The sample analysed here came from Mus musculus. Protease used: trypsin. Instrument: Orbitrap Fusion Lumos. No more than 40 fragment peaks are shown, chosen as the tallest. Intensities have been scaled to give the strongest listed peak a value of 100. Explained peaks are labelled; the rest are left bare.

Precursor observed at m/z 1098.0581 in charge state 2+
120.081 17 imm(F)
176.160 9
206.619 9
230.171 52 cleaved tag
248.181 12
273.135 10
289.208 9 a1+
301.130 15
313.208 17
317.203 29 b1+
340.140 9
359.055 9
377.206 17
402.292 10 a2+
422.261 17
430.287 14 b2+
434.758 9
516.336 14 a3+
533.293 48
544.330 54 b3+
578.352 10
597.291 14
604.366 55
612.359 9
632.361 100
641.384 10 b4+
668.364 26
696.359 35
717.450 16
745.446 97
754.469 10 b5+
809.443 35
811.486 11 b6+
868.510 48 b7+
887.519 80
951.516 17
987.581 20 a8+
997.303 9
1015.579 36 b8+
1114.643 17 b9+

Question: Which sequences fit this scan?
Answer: (tmt)-SINPLGGFVHYGEVTNDF
Posterior probability: 99%

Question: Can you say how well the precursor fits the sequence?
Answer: Expected m/z 1098.0522; deviation +5.4 ppm.

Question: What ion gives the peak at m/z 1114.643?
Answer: You are looking at b9+ at m/z 1114.643, which corresponds to the first 9 residues (SINPLGGFV), charge 1+.

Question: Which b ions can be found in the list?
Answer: b1, b2, b3, b4, b5, b6, b7, b8 and b9.